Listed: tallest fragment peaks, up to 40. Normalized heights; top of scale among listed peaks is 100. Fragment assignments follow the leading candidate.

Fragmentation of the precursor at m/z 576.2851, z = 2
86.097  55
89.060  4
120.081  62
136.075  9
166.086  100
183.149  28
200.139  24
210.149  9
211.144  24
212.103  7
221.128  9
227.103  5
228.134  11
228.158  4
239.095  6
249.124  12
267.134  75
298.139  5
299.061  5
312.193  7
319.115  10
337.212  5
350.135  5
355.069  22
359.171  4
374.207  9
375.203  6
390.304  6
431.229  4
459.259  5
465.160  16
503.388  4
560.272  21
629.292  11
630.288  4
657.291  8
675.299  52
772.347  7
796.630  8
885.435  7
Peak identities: y1 (166.086) | y2 (267.134) | imm. F (120.081) | imm. L/I (86.097) | b6 (675.299) | a2 (183.149) | b2 (211.144) | b5 (560.272) | int. YGED (465.160) | y2-18 (249.124) | b3 (374.207) | imm. Y (136.075) | b6-18 (657.291) | b8 (885.435) | int. PIT (312.193) | b7 (772.347) | int. YGE (350.135) | y4-18 (459.259) | b4 (431.229)
Possible sequences:
1. PLYGEDPITF	99%
Elemental formula: C55H78N10O17 | Monoisotopic mass: 1150.5546 Da | Precursor mass error: +0.9 ppm | Matched intensity: 75% | Bonds covered: 8 of 9 | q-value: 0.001 | Protein match: Tyrosine-protein phosphatase non-receptor type 12 (PTPN12, Q05209) | Species: Homo sapiens | Neutral mass: 1150.556 Da

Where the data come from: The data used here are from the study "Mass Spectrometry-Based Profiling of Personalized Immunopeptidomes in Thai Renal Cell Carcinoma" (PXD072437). Sample from Homo sapiens. Experimental condition: material: kidney tumour tissue; clinical group: renal cell carcinoma; extract: HLA class I immunopeptides (W6/32 immunoprecipitation); fraction: 6. Take into account that no protease digestion was applied to these peptides. Data acquired on Q Exactive HF.